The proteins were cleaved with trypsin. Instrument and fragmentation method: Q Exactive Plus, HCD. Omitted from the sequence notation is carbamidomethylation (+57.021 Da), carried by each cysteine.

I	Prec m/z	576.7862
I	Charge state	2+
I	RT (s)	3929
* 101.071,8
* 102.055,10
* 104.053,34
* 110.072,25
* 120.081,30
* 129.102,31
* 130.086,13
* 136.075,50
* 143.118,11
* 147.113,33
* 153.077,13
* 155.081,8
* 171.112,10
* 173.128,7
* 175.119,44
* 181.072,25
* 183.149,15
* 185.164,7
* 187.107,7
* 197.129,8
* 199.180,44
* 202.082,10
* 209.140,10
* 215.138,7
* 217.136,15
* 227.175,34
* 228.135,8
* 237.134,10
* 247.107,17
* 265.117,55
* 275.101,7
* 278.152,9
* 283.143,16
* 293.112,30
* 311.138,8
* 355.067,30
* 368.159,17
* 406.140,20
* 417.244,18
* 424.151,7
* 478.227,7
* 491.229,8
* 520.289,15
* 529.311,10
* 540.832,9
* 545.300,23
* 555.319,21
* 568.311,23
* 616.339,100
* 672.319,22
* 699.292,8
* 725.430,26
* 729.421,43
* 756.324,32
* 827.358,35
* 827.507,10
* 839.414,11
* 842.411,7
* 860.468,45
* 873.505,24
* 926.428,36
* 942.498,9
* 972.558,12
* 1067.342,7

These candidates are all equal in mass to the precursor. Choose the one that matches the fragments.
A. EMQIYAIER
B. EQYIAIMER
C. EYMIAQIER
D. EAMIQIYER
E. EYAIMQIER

C

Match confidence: 90%
Peaks accounted for:
175.119  y1
417.244  y3
545.300  y4
616.339  y5
729.421  y6
860.468  y7
293.112  b2
424.151  b3
275.101  b2-H2O
406.140  b3-H2O
102.055  a1
265.117  a2
101.071  imm. Q
104.053  imm. M
136.075  imm. Y